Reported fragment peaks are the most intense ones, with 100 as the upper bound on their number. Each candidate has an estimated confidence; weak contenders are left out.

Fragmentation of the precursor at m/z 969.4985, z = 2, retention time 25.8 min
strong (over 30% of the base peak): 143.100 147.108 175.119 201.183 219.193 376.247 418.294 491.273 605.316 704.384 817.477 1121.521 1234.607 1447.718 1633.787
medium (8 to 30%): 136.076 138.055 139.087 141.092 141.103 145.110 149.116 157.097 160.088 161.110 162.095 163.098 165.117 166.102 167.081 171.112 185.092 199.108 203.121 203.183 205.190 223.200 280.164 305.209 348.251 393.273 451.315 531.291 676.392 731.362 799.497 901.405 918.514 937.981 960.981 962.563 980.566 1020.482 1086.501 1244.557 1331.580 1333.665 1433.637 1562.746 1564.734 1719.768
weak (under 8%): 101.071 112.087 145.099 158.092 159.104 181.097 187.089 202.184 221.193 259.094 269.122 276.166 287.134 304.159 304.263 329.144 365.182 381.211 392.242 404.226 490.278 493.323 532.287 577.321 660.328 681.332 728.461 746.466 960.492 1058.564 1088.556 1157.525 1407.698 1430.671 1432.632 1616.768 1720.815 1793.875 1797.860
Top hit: [iTRAQ8plex]-ADNVLTGTMAEQVER - 99%
Calculated monoisotopic mass: 1936.9831 Da | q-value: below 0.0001 | Source protein: inositol-3-phosphate synthase (A0A3Q1FV11) | Protein positions: 203-217 | Species: Acanthochromis polyacanthus | Measured neutral mass: 1936.982 Da | Order taken from the database: G7-M9, Q12-V13
Assigned peaks: y1 (175.12), y2 (304.16), y4 (531.29), y5 (660.33), y6 (731.36), y9 (1020.48), y10 (1121.52), y11 (1234.61), y12 (1333.67), y13 (1447.72), y14 (1562.75), b1 (376.25), b2 (491.27), b3 (605.32), b4 (704.38), b5 (817.48), b6 (918.51), b11 (1407.70), y1-NH3 (158.09), y2-NH3 (287.13), y13-NH3 (1430.67), b8-H2O (1058.56), a1 (348.25), a3 (577.32), a4 (676.39), parent-H2O++ (960.49), parent-NH3++ (960.98), int DNV (329.14), Q immonium (101.07), R-NH3 immonium (112.09), whole tag (305.21)

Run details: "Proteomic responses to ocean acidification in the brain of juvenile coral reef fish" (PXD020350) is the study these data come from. Organism of origin: Acanthochromis polyacanthus. The sample: material: whole brain; time: juvenile, 5 weeks old; extract: protein, tryptic peptides, SCX fractionated; mixed channels: control and elevated CO2 (short-term, long-term, inter-generational) for sensitive and tolerant parental phenotypes. Proteolysis was carried out with trypsin. Acquisition instrument: Q Exactive HF.